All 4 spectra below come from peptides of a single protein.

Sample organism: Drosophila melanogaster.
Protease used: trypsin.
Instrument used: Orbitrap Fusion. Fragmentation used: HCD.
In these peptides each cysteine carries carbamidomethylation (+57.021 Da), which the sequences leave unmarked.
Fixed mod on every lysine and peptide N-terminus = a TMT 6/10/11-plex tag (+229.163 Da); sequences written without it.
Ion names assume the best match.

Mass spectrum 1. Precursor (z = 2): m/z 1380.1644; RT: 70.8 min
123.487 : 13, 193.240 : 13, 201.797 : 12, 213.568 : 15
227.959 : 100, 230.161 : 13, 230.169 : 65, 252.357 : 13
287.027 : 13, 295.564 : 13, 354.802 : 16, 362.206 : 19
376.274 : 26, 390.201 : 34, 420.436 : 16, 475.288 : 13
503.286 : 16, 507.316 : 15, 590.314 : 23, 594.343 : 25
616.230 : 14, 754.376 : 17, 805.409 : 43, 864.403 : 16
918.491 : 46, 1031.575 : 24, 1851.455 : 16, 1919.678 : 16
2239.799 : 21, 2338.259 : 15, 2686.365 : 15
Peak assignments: intact tag = 230.169, b6 = 918.491, b5 = 805.409, b1 = 390.201, y1 = 376.274, y3 = 594.343, b7 = 1031.575, b3 = 590.314, a1 = 362.206, y4 = 754.376, b2 = 503.286, y2 = 507.316, a2 = 475.288
First choice: CLSSQLLGGDCQLSEQCSMK
Assignment confidence: firm, 99%

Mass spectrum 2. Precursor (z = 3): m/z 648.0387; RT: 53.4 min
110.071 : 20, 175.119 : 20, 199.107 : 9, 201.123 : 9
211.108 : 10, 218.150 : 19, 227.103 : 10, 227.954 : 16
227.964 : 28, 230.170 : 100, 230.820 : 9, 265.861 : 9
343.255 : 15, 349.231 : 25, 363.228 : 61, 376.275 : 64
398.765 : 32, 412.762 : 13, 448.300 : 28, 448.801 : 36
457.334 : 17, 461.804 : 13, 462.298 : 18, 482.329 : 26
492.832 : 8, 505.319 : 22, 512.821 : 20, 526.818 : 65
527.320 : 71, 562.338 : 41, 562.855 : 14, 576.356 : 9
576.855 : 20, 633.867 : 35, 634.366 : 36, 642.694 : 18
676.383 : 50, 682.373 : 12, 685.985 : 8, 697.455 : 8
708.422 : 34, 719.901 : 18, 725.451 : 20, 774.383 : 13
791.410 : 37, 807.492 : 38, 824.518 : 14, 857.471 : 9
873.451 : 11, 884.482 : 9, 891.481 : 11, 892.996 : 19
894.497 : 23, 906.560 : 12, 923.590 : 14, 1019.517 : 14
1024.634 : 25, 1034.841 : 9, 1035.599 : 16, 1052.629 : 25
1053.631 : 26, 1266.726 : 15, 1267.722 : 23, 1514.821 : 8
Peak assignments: intact tag = 230.170, b7++ M+1 = 527.320, b7++ = 526.818, y1 = 376.275, b4++ = 363.228, y4 = 676.383, y3 = 562.338, b5-NH3 = 807.492, y5 = 791.410, b9++ M+1 = 634.366, b9++ = 633.867, b4-NH3 = 708.422, b2-NH3 = 482.329, b7 M+1 = 1053.631, a7 = 1024.634, b7 = 1052.629, b9 M+1 = 1267.722, y2 = 505.319, b4 = 725.451, b6++ = 462.298, b7-NH3 = 1035.599, b9 = 1266.726, b1 = 343.255, b5 = 824.518, y7 = 1019.517, b6 = 923.590, b5++ = 412.762, y5-NH3 = 774.383, b6-NH3 = 906.560, b10-NH3++ = 682.373, y6-NH3 = 873.451, internal PE = 227.103, internal PE-CO = 199.107, b8++ = 576.356, a4 = 697.455
First choice: LRPEVVEVDNGEK
Assignment confidence: firm, 99%

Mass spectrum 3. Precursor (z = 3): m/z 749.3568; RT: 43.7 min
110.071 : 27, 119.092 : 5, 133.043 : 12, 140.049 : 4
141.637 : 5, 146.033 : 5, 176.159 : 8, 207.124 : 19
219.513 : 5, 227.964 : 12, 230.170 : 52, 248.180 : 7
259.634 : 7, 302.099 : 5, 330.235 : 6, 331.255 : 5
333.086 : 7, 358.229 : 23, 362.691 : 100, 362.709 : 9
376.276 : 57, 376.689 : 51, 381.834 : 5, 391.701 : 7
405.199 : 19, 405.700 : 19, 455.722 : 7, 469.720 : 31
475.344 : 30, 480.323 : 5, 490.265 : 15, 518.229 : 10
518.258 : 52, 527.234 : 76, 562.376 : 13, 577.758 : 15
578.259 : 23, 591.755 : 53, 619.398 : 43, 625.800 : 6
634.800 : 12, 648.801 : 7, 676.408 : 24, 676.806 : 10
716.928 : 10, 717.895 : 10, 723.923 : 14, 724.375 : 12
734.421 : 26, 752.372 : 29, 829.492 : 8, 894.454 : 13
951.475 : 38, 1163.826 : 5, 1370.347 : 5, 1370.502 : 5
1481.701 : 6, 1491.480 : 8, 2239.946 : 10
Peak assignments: b7++ = 527.234, y1 = 376.276, b8++ = 591.755, intact tag = 230.170, b2 = 518.258, b4++ = 376.689, y4 = 619.398, y7 = 951.475, b6++ = 469.720, y2 = 475.344, b4 = 752.372, imm. H = 110.071, y5 = 734.421, b1 = 358.229, b5++ M+1 = 405.700, b5++ = 405.199, a2 = 490.265, y3 = 562.376, y6 = 894.454, a4 = 724.375, imm. C(cam) = 133.043, b10++ = 676.806, b7-H2O++ = 518.229, internal GCD = 333.086, a1 = 330.235, internal GED = 302.099
First choice: QCPHGEDELGCDGSVK
Assignment confidence: firm, 99%

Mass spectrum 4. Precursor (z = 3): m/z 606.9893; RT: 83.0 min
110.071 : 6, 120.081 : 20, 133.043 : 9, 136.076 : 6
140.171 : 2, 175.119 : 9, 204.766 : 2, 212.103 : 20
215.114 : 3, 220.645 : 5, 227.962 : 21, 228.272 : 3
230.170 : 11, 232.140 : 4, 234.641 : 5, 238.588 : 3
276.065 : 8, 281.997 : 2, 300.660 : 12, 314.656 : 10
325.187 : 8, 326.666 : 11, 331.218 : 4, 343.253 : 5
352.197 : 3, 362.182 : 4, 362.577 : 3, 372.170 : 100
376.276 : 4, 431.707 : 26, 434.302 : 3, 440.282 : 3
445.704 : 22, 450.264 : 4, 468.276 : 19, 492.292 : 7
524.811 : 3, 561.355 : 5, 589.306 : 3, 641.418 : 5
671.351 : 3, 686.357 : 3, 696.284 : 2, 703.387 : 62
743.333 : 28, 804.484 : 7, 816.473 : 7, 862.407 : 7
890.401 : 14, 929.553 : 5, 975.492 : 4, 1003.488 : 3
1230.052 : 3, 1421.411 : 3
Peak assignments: b4++ = 372.170, y6 = 703.387, b4 = 743.333, b5++ = 445.704, imm. F = 120.081, internal PN = 212.103, b2 = 468.276, b5 = 890.401, intact tag = 230.170, b3++ = 314.656, y1 = 175.119, imm. C(cam) = 133.043, internal IPN = 325.187, internal CD = 276.065, y7 = 816.473, a5 = 862.407, y4 = 492.292, imm. H = 110.071, y8 = 929.553, b2++ = 234.641, a6 = 975.492, y3-NH3 = 362.182, b2-H2O = 450.264, y2 = 232.140, b1 = 331.218, y2-NH3 = 215.114, y5-NH3 = 589.306, y6++ = 352.197, a2 = 440.282, b6 = 1003.488, y6-NH3 = 686.357
First choice: THCDFLIPNLFGR
Assignment confidence: firm, 99%

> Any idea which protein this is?
Ecdysone-inducible gene E1 (ImpE1, Q9VSJ0).